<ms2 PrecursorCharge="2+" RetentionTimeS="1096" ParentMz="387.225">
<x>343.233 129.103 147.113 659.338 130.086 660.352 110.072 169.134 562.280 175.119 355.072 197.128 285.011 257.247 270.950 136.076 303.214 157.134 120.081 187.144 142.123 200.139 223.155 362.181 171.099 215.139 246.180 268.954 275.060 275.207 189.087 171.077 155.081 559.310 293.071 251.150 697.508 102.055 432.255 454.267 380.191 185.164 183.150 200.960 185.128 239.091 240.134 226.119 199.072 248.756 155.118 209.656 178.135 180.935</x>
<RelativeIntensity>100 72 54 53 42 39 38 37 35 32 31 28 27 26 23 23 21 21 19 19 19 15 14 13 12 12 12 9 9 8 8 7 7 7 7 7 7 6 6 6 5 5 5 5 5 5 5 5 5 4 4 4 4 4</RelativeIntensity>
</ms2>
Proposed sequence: ITSEPVK, probability 99%
Modified residues: none
Elemental formula: C34H60N8O12
Monoisotopic mass: 772.4331 Da
Share of listed intensity explained: 40%
Bond coverage: 5 of 6
Neutral mass: 772.435 Da
Order not fixed by the main ion series: S3-E4
Assigned peaks:
* 102.06 = imm(E)
* 129.10 = y1-H2O
* 130.09 = y1-NH3
* 147.11 = y1
* 187.14 = a2
* 197.13 = b2-H2O
* 215.14 = b2
* 246.18 = y2
* 343.23 = y3
* 454.27 = y4-H2O
* 559.31 = y5
* 660.35 = y6

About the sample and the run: Sample conditions: material: cell pellet. Proteins were proteolysed with trypsin. For these measurements the instrument was Q Exactive.